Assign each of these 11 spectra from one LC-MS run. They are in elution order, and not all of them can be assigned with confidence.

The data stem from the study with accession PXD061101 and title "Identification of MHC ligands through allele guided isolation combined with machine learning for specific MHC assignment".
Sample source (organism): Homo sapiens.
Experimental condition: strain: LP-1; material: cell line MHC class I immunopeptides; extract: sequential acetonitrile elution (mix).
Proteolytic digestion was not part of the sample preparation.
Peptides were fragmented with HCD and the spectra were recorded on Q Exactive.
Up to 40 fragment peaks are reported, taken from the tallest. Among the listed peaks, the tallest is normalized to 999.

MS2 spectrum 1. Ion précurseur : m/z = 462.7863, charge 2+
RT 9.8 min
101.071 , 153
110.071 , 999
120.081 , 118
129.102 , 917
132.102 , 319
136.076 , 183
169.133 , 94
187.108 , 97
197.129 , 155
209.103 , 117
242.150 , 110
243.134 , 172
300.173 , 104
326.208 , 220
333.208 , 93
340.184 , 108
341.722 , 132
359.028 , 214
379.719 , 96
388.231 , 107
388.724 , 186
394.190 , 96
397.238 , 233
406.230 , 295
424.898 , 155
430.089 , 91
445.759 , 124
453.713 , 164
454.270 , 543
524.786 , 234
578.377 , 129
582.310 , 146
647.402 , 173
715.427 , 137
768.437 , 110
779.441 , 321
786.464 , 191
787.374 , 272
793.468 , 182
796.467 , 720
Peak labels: 132.102 y1+ +L, 796.467 y7+, 578.377 b5+, 333.208 b6++ +S, 793.468 b7+ +Q, 397.238 b7++, 242.150 y2-H2O+, 243.134 y2-NH3+, 779.441 y7-NH3+, 647.402 b6-H2O+, 388.231 b7-H2O++, 388.724 b7-NH3++, 454.270 parent-NH3++, 101.071 Q immonium
Sequence: KPRPVSQL
Match confidence: good
Mods: none
Calculated monoisotopic mass: 923.5553 Da
Share of listed intensity explained: 38%
Bonds covered: 4 of 7

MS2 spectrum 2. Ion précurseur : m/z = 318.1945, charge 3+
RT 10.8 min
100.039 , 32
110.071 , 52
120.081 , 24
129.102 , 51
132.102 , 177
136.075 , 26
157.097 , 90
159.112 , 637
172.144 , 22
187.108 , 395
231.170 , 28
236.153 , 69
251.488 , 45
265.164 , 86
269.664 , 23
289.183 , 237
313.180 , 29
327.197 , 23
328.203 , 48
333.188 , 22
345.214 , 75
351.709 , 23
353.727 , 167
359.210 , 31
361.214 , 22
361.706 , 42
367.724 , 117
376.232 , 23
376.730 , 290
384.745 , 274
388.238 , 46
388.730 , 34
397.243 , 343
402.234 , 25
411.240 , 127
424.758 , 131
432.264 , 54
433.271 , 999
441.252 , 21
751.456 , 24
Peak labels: 132.102 y1+ +L, 231.170 y2+ +V, 384.745 y6++, 433.271 y7++ +P, 289.183 y7+++, 313.180 b5++, 361.706 b6++ +P, 411.240 b7++ +V, 751.456 y6-NH3+, 376.232 y6-NH3++, 424.758 y7-NH3++, 402.234 b7-H2O++, 157.097 a2+
Sequence: SPQRRPVL
Match confidence: good
Mods: none
Calculated monoisotopic mass: 951.5614 Da
Share of listed intensity explained: 44%
Bonds covered: 5 of 7

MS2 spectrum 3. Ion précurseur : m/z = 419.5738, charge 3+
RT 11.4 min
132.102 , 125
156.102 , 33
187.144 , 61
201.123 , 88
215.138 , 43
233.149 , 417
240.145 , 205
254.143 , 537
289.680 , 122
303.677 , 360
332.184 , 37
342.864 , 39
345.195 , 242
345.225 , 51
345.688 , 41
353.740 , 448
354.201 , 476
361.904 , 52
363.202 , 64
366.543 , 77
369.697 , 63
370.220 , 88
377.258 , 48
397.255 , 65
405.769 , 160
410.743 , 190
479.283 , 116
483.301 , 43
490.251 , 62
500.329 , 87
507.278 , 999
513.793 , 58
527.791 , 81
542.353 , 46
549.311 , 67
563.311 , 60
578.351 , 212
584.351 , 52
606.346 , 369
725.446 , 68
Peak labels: none
Sequence: not identified

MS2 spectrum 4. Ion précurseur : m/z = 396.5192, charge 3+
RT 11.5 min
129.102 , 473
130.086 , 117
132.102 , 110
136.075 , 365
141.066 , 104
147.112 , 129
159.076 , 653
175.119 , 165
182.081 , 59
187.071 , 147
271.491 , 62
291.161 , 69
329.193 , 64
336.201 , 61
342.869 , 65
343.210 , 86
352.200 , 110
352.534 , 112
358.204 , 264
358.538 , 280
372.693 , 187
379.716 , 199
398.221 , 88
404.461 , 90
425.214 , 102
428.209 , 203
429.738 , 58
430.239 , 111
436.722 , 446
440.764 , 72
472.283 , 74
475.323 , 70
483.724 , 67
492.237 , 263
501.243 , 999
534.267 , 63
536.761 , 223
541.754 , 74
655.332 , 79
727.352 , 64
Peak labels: 175.119 y1+ +R, 425.214 y3+ +SY, 291.161 y4++ +R, 372.693 y5++ +Y, 436.722 y6++ +Q, 501.243 y7++ +E, 536.761 y8++ +A, 187.071 b2+ +DA, 727.352 y5-NH3+, 428.209 y6-NH3++, 492.237 y7-H2O++, 159.076 a2+, 136.075 Y immonium
Sequence: DAEQYRSYR
Match confidence: firm
Mods: none
Calculated monoisotopic mass: 1186.5367 Da
Share of listed intensity explained: 55%
Bonds covered: 7 of 8

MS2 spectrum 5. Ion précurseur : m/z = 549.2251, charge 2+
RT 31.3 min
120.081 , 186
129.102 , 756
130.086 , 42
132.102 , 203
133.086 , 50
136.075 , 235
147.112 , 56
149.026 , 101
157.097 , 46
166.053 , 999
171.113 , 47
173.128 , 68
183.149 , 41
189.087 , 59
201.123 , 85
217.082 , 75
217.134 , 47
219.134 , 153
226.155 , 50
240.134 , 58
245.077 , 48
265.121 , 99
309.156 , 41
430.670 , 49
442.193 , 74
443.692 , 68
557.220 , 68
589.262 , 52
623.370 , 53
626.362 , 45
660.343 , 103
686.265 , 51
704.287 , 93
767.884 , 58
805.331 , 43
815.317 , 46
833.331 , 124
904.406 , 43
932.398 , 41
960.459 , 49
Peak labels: 166.053 y1+ +M[+15.9949], 265.121 y2+ +V, 589.262 b5+, 704.287 b6+ +D, 833.331 b7+ +E, 932.398 b8+ +V, 201.123 y2-CH4SO+, 815.317 b7-H2O+, 217.134 a2+, 805.331 a7+, 904.406 a8+, 442.193 internal PTQD, 557.220 internal PTQDD, 686.265 internal PTQDDE, 120.081 F immonium
Sequence: FPTQDDEVM[+15.9949]
Match confidence: good
Mods: oxidation on M9
Calculated monoisotopic mass: 1096.4383 Da
Share of listed intensity explained: 45%
Bonds covered: 4 of 8

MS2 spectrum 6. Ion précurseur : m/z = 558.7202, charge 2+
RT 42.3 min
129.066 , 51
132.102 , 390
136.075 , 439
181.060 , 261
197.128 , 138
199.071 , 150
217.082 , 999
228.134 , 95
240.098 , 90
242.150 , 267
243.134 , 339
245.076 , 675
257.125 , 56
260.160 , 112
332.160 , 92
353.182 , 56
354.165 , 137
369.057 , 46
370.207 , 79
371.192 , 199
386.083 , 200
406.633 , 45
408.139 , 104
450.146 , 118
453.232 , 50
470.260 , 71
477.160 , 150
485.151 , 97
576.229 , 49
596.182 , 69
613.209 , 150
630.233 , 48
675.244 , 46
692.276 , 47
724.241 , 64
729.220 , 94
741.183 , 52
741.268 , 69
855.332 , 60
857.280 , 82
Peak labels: none
Sequence: unidentified

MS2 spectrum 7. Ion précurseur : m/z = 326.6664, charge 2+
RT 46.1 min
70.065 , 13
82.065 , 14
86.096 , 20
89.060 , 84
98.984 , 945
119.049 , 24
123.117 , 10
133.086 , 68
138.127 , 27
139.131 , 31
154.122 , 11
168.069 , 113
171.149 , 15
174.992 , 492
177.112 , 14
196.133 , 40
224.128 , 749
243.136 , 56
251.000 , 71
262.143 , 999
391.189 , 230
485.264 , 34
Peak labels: none
Sequence: not identified

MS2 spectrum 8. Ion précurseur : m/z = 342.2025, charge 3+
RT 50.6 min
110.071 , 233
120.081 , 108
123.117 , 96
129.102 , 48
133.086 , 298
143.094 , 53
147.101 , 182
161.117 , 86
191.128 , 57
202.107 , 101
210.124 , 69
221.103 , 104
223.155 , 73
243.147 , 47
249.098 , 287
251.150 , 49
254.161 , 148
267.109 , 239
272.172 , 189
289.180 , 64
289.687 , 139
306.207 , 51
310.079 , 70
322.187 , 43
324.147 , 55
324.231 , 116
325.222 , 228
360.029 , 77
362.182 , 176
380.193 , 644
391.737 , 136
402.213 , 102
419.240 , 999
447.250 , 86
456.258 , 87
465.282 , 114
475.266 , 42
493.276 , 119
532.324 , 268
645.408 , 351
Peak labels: 322.187 y2+ +RF, 419.240 y3+ +P, 210.124 y3++, 532.324 y4+ +I, 645.408 y5+ +I, 391.737 y6++ +H, 456.258 y7++ +E, 380.193 b3+ +LEH, 493.276 b4+ +I, 402.213 y3-NH3+, 447.250 y7-H2O++, 362.182 b3-H2O+, 475.266 b4-H2O+, 465.282 a4+, 223.155 internal HI-CO, 249.098 internal EH-H2O, 251.150 internal HI, 254.161 internal PR, 267.109 internal EH, 110.071 H immonium, 120.081 F immonium
Sequence: LEHIIPRF
Match confidence: firm
Mods: none
Calculated monoisotopic mass: 1023.5866 Da
Share of listed intensity explained: 68%
Bonds covered: 6 of 7

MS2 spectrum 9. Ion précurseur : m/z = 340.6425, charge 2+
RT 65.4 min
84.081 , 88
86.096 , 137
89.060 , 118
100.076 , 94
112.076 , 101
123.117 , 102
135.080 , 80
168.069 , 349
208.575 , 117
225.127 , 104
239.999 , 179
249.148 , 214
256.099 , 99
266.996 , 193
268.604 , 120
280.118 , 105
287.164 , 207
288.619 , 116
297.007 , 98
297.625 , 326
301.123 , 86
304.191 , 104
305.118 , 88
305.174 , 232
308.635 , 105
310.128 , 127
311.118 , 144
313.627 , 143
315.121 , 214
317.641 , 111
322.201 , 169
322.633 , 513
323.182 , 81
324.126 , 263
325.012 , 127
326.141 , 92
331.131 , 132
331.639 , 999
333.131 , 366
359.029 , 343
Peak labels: none
Sequence: none found

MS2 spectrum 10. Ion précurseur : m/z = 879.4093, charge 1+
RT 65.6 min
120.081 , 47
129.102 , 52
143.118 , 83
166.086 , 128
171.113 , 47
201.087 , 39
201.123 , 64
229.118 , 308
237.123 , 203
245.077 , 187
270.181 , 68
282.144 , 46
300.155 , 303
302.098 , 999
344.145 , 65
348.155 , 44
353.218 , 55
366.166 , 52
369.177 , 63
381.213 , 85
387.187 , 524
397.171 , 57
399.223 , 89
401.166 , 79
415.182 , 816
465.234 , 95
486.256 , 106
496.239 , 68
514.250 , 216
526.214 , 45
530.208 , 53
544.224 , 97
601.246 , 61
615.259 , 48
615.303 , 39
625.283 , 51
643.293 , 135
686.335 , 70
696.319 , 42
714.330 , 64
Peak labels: 166.086 y1+ +F, 237.123 y2+ +A, 366.166 y3+ +E, 465.234 y4+ +V, 245.077 b2+ +DE, 302.098 b3+ +G, 415.182 b4+ +I, 514.250 b5+ +V, 643.293 b6+ +E, 714.330 b7+ +A, 348.155 y3-H2O+, 397.171 b4-H2O+, 496.239 b5-H2O+, 625.283 b6-H2O+, 696.319 b7-H2O+, 387.187 a4+, 486.256 a5+, 686.335 a7+, 143.118 internal GI-CO, 171.113 internal GI, 201.087 internal EA, 201.123 internal VE-CO, 229.118 internal VE, 270.181 internal GIV, 282.144 internal EGI-H2O, 300.155 internal EGI, 399.223 internal EGIV, 120.081 F immonium
Sequence: DEGIVEAF
Match confidence: firm
Mods: none
Calculated monoisotopic mass: 878.4022 Da
Share of listed intensity explained: 87%
Bonds covered: 6 of 7

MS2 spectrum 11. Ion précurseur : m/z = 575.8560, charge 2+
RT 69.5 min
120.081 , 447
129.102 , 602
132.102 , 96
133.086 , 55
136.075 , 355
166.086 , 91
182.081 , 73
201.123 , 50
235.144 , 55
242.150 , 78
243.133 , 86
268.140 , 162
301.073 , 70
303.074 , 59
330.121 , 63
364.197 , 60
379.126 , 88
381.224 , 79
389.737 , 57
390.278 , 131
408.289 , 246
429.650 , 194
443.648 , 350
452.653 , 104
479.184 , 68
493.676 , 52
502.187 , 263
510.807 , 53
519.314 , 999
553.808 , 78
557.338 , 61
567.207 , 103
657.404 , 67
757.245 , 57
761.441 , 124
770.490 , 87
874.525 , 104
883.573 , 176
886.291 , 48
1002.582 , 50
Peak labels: 132.102 y1+ +L, 657.404 y5+, 770.490 y6+ +L, 883.573 y7+ +I, 268.140 b2+ +[-17.0265]-QR, 381.224 b3+ +I, 389.737 b6++ +LQR, 242.150 y2-H2O+, 243.133 y2-NH3+, 364.197 b3-NH3+, 761.441 b6-NH3+, 874.525 b7-NH3+, 1002.582 b8-NH3+
Sequence: [-17.0265]-QRILQRLQL
Match confidence: good
Mods: cyclisation to pyroglutamate on the N-terminus
Calculated monoisotopic mass: 1149.6982 Da
Share of listed intensity explained: 20%
Bonds covered: 5 of 8